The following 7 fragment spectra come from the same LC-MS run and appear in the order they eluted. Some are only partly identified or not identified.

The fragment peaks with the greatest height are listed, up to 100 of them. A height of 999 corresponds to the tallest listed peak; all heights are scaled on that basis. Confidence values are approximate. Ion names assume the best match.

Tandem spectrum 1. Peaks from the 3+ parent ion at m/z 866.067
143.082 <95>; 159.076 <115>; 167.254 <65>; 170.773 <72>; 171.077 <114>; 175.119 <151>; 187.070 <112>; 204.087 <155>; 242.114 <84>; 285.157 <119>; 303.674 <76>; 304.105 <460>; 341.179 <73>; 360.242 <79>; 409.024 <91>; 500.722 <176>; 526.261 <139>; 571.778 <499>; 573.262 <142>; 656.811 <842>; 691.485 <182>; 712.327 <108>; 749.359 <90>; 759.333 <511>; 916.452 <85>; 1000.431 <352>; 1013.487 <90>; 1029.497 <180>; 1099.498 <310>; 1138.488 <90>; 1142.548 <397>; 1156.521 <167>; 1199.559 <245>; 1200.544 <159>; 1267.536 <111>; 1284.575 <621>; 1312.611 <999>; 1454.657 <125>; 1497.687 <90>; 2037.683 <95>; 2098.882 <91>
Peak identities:
143.082 internal-P(+15.99)G-CO
159.076 a2
171.077 internal-P(+15.99)G
175.119 y1
187.070 b2
242.114 internal-QP(+15.99)
285.157 internal-VGQ
360.242 y3
500.722 b11^2
526.261 internal-P(+15.99)GAVGQ
571.778 y11^2
573.262 b6
656.811 y13^2
712.327 y14-NH3^2
749.359 y15^2
759.333 b8
916.452 y9
1000.431 b11
1029.497 y10
1099.498 b12
1138.488 b25-H2O^2
1142.548 y11
1156.521 b13
1199.559 y12
1267.536 b14-NH3
1284.575 b14
1312.611 y13
1454.657 b16
1497.687 y15
Best hit: GESGNKGEP(+15.99)GAVGQP(+15.99)GP(+15.99)P(+15.99)GPSGEEGKR (moderate, 70%)

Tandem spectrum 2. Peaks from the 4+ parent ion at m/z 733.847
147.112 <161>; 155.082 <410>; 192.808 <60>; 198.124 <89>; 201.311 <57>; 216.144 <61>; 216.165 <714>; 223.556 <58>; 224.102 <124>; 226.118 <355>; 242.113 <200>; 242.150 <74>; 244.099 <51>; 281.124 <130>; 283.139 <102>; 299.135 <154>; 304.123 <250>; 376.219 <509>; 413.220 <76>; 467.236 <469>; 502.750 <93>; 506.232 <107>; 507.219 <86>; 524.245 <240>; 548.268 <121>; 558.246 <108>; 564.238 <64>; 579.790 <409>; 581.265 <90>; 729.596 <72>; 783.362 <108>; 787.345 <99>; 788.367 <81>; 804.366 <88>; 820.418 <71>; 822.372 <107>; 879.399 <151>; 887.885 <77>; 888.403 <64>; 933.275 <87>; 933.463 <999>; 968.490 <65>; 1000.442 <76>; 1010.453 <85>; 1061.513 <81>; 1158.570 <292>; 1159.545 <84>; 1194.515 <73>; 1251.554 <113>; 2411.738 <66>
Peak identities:
147.112 y1
155.082 b2
198.124 internal-PQ-CO
224.102 b3-H2O
226.118 internal-PQ
242.113 b3
281.124 b4-H2O
283.139 internal-GPQ
299.135 b4
376.219 y4
467.236 y10^2
502.750 y11^2
506.232 b6-H2O
507.219 b6-NH3
524.245 b6
548.268 y6
564.238 b7-NH3
579.790 y13^2
581.265 b7
729.596 parent-NH3^4
804.366 b10-H2O
820.418 y9
822.372 b10
879.399 b20-NH3^2
933.463 y10
1061.513 y12
1158.570 y13
Best hit: GPSGPQGPSGP(+15.99)P(+15.99)GPKGNSGEPGAP(+15.99)GSKGDTGAK (very weak, 15%); alternatively GPSGPQGPSGPP(+15.99)GP(+15.99)KGNSGEPGAP(+15.99)GSKGDTGAK (very weak, 15%)

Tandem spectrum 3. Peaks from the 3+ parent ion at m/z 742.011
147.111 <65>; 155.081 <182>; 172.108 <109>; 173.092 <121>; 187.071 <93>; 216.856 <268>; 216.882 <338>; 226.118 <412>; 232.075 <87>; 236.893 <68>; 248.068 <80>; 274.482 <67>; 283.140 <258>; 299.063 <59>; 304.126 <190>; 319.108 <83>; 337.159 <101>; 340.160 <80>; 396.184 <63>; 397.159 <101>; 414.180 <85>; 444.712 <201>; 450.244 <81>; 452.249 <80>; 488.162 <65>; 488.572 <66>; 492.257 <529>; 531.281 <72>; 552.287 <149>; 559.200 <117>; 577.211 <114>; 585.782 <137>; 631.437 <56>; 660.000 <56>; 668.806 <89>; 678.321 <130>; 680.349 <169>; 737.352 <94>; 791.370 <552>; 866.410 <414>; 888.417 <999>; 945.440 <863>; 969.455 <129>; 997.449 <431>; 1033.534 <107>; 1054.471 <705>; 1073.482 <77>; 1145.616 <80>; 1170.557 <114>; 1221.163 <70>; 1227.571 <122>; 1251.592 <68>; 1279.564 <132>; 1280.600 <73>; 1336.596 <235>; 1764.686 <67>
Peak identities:
155.081 internal-GP
187.071 internal-GE
226.118 internal-PQ
283.140 internal-GPQ
340.160 internal-GPQG
396.184 y7^2
414.180 internal-MGPQ
444.712 y8^2
492.257 y4
552.287 b6
585.782 y11^2
668.806 b14^2
678.321 y6
680.349 b7
791.370 y7
866.410 b9
888.417 y8
945.440 y9
969.455 a10
997.449 b10
1054.471 b11
1073.482 y10
1170.557 y11
1227.571 y12
1251.592 a13
1279.564 b13
1336.596 b14
Best hit: RGPP(+15.99)GAQGEMGPQGPP(+15.99)GEP(+15.99)GFR (moderate, 70%)

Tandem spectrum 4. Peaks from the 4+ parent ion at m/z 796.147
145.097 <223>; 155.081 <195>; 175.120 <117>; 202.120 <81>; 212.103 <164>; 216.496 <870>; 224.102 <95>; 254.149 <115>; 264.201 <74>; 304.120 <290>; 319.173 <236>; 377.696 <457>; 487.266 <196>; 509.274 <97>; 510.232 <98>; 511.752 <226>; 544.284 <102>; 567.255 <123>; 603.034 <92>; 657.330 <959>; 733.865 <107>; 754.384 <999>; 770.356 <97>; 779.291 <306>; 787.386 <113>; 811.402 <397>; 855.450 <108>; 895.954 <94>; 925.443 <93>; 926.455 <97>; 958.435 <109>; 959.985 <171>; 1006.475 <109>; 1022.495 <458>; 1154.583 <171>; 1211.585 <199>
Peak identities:
155.081 internal-GP
175.120 y1
212.103 internal-PN
254.149 internal-VGP
319.173 y3
377.696 y8^2
487.266 y5
509.274 internal-PTGPVG
510.232 internal-PSGPNG
511.752 y11^2
544.284 y6
657.330 y7
733.865 b16^2
754.384 y8
811.402 y9
895.954 b20^2
925.443 y10
959.985 b22^2
1022.495 y11
1154.583 b12
1211.585 b13
Best hit: GTKGP(+15.99)KGENGP(+15.99)VGPTGPVGAAGPSGPNGPP(+15.99)GPAGSR (very weak, 30%)

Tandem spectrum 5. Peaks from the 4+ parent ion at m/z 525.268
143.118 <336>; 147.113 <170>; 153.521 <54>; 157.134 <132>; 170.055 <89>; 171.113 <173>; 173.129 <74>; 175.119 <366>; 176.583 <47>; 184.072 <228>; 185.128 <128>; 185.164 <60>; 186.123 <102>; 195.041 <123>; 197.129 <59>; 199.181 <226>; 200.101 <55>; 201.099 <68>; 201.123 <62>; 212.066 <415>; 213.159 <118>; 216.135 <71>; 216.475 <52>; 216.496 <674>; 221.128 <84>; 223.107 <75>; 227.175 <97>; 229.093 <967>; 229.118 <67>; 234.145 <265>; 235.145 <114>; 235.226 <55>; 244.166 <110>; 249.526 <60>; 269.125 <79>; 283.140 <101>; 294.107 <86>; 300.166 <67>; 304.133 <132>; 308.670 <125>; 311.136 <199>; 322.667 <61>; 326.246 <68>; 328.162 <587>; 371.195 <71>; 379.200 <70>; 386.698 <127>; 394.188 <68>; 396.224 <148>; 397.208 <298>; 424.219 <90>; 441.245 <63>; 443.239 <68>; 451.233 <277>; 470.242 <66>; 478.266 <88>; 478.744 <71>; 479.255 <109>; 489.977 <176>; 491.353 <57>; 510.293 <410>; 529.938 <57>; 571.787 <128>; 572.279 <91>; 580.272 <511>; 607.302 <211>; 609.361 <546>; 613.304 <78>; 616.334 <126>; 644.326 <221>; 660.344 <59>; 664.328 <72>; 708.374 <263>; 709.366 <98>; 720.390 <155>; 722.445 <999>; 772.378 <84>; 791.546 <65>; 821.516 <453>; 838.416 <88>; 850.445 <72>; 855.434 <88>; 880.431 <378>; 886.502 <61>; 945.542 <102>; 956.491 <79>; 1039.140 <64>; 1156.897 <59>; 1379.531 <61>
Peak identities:
175.119 y1
200.101 b2
322.667 b5^2
386.698 b6^2
394.188 b3
443.239 b7^2
451.233 y3
470.242 b8-NH3^2
478.744 y7^2
571.787 b10^2
580.272 y4
607.302 y10^2
613.304 b11-H2O^2
616.334 a5
644.326 b5
708.374 y5
772.378 b6
838.416 y6-NH3
855.434 y6
956.491 b8
Best hit: AQH(+57.02)LHQLAADTFKEFER (very weak, 35%); alternatively (+57.02)-AQHLHQLAADTFKEFER (very weak, 30%); alternatively AQHLH(+57.02)QLAADTFKEFER (very weak, 10%)

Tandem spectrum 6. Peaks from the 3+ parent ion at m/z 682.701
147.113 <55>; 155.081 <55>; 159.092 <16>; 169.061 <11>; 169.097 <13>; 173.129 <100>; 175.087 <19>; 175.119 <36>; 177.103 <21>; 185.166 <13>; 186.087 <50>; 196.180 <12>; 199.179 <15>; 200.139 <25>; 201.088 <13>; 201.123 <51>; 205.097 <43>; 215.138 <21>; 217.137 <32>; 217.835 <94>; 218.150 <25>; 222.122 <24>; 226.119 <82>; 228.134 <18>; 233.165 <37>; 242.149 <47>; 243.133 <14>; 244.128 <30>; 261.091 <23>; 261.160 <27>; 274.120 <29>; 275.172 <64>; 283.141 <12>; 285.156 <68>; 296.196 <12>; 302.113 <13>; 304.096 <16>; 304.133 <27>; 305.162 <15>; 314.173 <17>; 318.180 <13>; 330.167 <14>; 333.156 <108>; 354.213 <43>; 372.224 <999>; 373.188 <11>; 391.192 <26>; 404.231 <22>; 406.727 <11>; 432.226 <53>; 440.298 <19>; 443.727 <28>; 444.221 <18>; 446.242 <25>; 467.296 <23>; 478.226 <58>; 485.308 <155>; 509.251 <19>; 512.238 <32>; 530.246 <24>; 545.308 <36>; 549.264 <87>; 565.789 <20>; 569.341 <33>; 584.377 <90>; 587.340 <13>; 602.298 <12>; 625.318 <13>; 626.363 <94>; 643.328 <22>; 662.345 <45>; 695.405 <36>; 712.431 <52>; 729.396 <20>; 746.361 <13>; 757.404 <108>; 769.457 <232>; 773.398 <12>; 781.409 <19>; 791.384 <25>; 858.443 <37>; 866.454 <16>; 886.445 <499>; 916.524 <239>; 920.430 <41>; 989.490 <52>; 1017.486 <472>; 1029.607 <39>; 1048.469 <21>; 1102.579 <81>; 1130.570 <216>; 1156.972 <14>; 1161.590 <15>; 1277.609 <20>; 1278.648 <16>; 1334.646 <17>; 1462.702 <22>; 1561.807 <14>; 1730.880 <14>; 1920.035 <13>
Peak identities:
147.113 y1
155.081 internal-PG
177.103 internal-FG-CO
186.087 internal-GQ
200.139 y2-H2O
201.123 y2-NH3
205.097 internal-FG
215.138 internal-LE-CO
218.150 y2
226.119 internal-PGA
228.134 internal-QV
233.165 internal-IF-CO
243.133 internal-LE
261.091 internal-ME
261.160 internal-IF
275.172 y3
285.156 internal-GQV
318.180 internal-IFG
333.156 internal-FGQ
354.213 y4-H2O
372.224 y4
432.226 internal-FGQV
440.298 b3
443.727 b7^2
446.242 internal-IFGQ
485.308 y5
509.251 b8^2
565.789 b9^2
569.341 b4
584.377 y6
626.363 b5
695.405 y7-NH3
712.431 y7
757.404 b6
769.457 y8
886.445 b7
916.524 y9
989.490 a8
1017.486 b8
1029.607 y10
1102.579 a9
1130.570 b9
Best hit: (+57.02)-RLLEGMEMIFGQVIPGAK (weak, 60%)

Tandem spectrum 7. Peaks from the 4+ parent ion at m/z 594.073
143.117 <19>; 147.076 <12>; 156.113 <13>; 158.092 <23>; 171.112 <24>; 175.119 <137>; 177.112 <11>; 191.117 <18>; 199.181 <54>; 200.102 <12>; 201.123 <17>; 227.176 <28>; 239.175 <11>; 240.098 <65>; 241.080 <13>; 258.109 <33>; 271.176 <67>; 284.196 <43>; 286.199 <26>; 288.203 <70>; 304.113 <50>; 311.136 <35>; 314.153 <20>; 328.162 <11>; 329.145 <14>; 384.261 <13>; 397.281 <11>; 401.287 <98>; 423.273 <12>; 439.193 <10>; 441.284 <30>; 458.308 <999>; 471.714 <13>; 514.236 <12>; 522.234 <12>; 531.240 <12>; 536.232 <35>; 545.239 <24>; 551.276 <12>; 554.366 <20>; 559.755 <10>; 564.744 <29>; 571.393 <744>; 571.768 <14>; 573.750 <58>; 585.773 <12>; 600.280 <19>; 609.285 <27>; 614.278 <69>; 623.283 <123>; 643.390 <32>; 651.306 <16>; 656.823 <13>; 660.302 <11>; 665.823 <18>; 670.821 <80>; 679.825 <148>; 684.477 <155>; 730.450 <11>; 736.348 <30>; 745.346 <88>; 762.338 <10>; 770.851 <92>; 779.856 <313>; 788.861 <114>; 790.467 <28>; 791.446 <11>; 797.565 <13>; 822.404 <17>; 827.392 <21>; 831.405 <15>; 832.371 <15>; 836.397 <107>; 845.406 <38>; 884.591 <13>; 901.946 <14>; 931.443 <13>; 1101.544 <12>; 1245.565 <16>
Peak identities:
143.117 internal-LG-CO
158.092 y1-NH3
171.112 internal-LG
175.119 y1
199.181 internal-LI-CO
200.102 internal-QA
201.123 internal-SL
227.176 internal-LI
240.098 b2-H2O
241.080 b2-NH3
258.109 b2
271.176 y2-NH3
284.196 internal-ILG
286.199 y5^2
288.203 y2
311.136 b3-H2O
328.162 internal-QAQ
329.145 b3
384.261 y3-NH3
397.281 internal-LILG
401.287 y3
439.193 b4-H2O
441.284 y4-NH3
458.308 y4
554.366 y5-NH3
564.744 b9-H2O^2
571.393 y5
573.750 b9^2
614.278 b10-H2O^2
623.283 b10^2
670.821 b11-H2O^2
679.825 b11^2
684.477 y6
736.348 b12-H2O^2
745.346 b12^2
779.856 b13-H2O^2
788.861 b13^2
797.565 y7
836.397 b14-H2O^2
845.406 b14^2
884.591 y8
901.946 b15^2
1245.565 b10
Best hit: EQAQQTHH(+57.02)EVLMSLILGLLR (very weak, 35%); alternatively EQAQQTH(+57.02)HEVLMSLILGLLR (very weak, 30%); alternatively EQAQQTHHE(+57.02)VLMSLILGLLR (very weak, 5%)

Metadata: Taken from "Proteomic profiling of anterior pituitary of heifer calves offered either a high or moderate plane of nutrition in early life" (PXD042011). Sample: Bos taurus. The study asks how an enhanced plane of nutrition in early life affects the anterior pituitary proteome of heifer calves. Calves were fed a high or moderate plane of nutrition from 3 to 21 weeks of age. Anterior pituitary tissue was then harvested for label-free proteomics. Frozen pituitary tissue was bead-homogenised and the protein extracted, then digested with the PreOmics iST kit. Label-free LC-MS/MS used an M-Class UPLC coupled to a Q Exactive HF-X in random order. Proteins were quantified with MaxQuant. The digestion used trypsin. Note that fragmentation was by HCD.